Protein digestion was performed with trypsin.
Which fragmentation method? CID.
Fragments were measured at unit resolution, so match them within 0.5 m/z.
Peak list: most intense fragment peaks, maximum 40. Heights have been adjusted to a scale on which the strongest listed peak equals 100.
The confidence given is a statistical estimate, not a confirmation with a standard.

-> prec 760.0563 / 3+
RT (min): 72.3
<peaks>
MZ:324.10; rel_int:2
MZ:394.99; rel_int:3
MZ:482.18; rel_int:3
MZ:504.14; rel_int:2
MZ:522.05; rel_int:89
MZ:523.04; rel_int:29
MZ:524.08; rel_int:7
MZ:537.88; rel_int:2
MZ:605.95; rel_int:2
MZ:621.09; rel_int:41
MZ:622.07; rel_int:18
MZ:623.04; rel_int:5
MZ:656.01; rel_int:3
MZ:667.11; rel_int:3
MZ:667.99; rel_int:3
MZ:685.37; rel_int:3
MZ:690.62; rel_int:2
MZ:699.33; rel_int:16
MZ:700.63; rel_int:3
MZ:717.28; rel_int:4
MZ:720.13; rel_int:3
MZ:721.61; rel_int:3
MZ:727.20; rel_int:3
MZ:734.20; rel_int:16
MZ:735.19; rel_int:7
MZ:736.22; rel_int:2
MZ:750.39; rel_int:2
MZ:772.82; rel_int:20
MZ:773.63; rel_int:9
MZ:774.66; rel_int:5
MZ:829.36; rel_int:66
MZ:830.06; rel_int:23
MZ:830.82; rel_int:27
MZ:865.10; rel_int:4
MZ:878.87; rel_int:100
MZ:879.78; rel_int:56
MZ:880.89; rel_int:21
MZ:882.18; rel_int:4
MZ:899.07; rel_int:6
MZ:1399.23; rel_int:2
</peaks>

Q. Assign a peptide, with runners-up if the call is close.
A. [-17.0265]-QLVASGKPENFGGEFLVPSYR
Conf.: confident, 99%

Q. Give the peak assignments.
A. 324.10 (b3); 394.99 (b4); 482.18 (b5); 522.05 (y4); 523.04 (y4 isotope); 621.09 (y5); 622.07 (y5 isotope); 667.11 (b7); 699.33 (b14++); 734.20 (y6); 735.19 (y6 isotope); 772.82 (b15++); 829.36 (b16++); 878.87 (b17++); 899.07 (y16++)

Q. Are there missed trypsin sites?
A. No.

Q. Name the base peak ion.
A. Identity of m/z 878.87: b17++ - the first 17 residues (QLVASGKPENFGGEFLV), charge 2+.

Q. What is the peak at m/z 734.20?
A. m/z 734.20 is labelled y6, which refers to the last 6 residues (LVPSYR), charge 1+.